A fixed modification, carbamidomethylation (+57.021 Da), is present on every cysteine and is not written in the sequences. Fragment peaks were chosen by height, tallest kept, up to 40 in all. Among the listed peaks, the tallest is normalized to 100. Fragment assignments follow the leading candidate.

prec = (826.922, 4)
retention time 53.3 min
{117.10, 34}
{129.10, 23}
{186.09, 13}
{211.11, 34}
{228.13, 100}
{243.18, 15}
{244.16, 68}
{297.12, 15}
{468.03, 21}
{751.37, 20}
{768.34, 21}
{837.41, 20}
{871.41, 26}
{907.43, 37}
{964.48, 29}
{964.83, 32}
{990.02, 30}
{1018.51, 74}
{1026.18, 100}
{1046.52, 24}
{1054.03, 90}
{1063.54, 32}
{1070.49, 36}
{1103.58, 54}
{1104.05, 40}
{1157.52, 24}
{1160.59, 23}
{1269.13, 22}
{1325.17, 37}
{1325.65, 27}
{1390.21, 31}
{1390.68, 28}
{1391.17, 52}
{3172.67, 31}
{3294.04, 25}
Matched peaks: 244.16 y(2) +PK, 907.43 y(8), 1070.49 y(9) +Y, 1157.52 y(10) +S, 1018.51 y(18)(2+), 1054.03 y(19)(2+) +A, 1103.58 y(20)(2+) +V, 1325.17 y(24)(2+), 964.48 y(26)(3+) +LE, 1026.18 y(29)(3+) +GGA, 228.13 b(2) +VQ, 1325.65 b(14), 129.10 y(1)-18, 211.11 b(2)-17, 186.09 internal-QG
Interpretation: VQGGALEDSQLVAGVAFKKTFSYAGFEMQPK via the M+1 peak (prob. 0.90)
Share of listed intensity explained: 58%
Bonds covered: 11 of 30
Source protein: T-complex protein 1 subunit eta (CCT7, Q99832)
Location: 200-230
Observed mass: 3303.659 Da (M+1 peak)
Order not fixed by the main ion series: V1-Q2, G3-A5, L6-E7, D8-L11, V15-F21, A24-Q29, P30-K31

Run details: This one is from Homo sapiens. The protein sample was treated with trypsin for digestion. Fragmentation method: HCD.